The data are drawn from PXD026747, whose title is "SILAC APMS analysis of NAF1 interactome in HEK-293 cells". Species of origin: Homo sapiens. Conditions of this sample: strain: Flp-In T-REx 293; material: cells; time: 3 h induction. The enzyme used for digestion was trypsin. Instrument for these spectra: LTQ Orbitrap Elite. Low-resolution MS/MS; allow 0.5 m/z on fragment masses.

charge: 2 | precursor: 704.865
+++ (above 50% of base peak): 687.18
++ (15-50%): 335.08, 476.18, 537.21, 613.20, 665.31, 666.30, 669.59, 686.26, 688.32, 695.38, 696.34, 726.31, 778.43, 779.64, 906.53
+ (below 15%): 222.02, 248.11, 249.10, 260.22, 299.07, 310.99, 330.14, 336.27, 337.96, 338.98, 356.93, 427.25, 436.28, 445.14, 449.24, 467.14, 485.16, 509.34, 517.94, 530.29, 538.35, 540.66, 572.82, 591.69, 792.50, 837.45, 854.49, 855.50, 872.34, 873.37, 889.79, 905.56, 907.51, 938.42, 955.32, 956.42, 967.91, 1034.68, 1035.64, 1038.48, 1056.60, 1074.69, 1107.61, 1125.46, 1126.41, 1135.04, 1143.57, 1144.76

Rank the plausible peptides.
1) EGSTQQLQTTSPK[+4.0251] [99%]

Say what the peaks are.
y(2)+ (248.11) | y(3)+ (335.08) | y(4)+ (436.28) | b(5)-H2O+ (485.16) | y(9)++ (517.94) | y(5)+ (537.21) | y(5)+ M+1 (538.35) | b(6)-H2O+ (613.20) | y(6)+ (665.31) | y(6)+ M+1 (666.30) | b(7)-H2O+ (726.31) | y(7)+ (778.43) | b(8)-H2O+ (854.49) | b(8)-NH3+ (855.50) | b(8)+ (872.34) | y(8)+ (906.53) | y(8)+ M+1 (907.51) | y(9)+ (1034.68) | y(9)+ M+1 (1035.64) | b(10)-H2O+ (1056.60) | b(11)-H2O+ (1143.57) | b(11)-H2O+ M+1 (1144.76)

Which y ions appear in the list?
y2, y3, y4, y5, y6, y7, y8 and y9.

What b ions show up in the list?
b8.

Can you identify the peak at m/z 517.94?
The ion y(9)++ accounts for m/z 517.94: the last 9 residues (QQLQTTSPK), charge 2+.

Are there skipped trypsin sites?
There are none.